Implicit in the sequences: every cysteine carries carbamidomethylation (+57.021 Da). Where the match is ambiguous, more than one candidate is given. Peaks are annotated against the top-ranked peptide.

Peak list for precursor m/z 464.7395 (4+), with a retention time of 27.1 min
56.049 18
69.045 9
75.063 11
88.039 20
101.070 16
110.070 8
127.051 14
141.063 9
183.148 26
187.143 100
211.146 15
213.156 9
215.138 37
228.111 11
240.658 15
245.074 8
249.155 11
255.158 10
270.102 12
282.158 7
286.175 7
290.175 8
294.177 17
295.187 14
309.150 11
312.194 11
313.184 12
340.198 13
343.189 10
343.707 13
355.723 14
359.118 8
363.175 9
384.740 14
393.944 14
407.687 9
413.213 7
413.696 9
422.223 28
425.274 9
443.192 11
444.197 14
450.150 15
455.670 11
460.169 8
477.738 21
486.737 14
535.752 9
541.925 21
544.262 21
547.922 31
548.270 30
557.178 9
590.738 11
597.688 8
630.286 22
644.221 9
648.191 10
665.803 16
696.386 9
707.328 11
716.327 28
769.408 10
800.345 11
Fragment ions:
ion	m/z
y6++	343.189
y8++ +GT	422.223
y9++ +E	486.737
y10++ +D	544.262
y10+++	363.175
y12++ +GD	630.286
y13++ +A	665.803
y13+++	444.197
y14++ +T	716.327
y16+++ +PI	547.922
b2 +TI	215.138
b3 +P	312.194
b4 +I	425.274
b8	769.408
y8-H2O++	413.213
y9-H2O++	477.738
y10-NH3++	535.752
y14-H2O++	707.328
b3-H2O	294.177
a2	187.143
int(DE)	245.074
int(ITA)	286.175
int(AGDD)	359.118
Imm-D	88.039
Imm-H	110.070
Top candidate: TIPITAGDDEGTSSAHRK
Reliability: 90%
Mods: none
Elemental formula: C76H126N24O30
Precursor error: +11.7 ppm
Matched intensity: 49%
Bonds covered: 9 of 17
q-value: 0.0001
Measured neutral mass: 1854.929 Da

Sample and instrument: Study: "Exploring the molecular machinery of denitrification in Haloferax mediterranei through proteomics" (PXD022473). Sample species: Haloferax mediterranei ATCC 33500. The sample: strain: R-4 (ATCC 33500); material: membrane fraction (detergent micelles); genotype: wild type; treatment: anaerobic with 50 mM nitrate (denitrifying); time: 6 days anaerobic incubation; medium: 20% salt water with 0.5% yeast extract; extract: Triton X-100 solubilised membrane proteins; method: reversed-phase peptide LC, positive ESI QTOF, Auto MS/MS. Digestion was done with trypsin. Which fragmentation method? CID.